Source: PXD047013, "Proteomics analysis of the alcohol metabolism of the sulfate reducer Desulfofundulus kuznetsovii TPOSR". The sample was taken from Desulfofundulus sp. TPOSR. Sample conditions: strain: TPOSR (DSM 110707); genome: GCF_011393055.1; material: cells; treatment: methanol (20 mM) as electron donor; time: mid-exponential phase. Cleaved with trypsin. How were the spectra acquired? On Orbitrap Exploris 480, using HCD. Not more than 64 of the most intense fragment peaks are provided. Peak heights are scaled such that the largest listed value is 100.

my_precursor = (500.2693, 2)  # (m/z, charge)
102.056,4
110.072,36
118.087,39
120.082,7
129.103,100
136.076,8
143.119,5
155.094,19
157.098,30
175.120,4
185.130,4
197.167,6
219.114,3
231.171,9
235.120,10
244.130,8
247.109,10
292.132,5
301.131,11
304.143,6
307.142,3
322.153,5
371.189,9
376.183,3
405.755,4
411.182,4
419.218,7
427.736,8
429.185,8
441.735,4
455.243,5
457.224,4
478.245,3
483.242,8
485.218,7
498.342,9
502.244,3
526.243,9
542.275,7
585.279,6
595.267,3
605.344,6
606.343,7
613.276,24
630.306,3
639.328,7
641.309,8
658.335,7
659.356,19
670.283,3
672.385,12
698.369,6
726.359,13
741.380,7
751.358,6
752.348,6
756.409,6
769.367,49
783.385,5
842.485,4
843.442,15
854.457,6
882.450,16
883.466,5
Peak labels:
ion	m/z
y1	118.09
y2	231.17
y5	659.36
y6	756.41
y7	843.44
b2	157.10
b3	244.13
b5	478.25
b6	641.31
b7	769.37
b8	882.45
b8(2+)	441.74
b7-H2O	751.36
b7-NH3	752.35
b7-H2O(2+)	376.18
a2	129.10
a8	854.46
internal PH	235.12
internal YQ	292.13
internal HY	301.13
internal SPH-H2O	304.14
internal SPH	322.15
internal SPHY	485.22
internal PHYQ	526.24
internal HYQI	542.28
internal PHYQI	639.33
imm(H)	110.07
imm(Y)	136.08
Plausible peptides:
* GVSPHYQIV | very high
Modifications: none; Elemental formula: C46H70N12O13; Matched intensity: 64%; Cleavages seen: 7 of 8; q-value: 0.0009; From protein: Phenylacetate-coenzyme A ligase (SAMN02745219_02829, A0A1M6KAR2); Position in protein: 351-359; Neutral mass: 998.524 Da; Cleavage: one end was not made by the enzyme; Residues the ladder does not order: G1-V2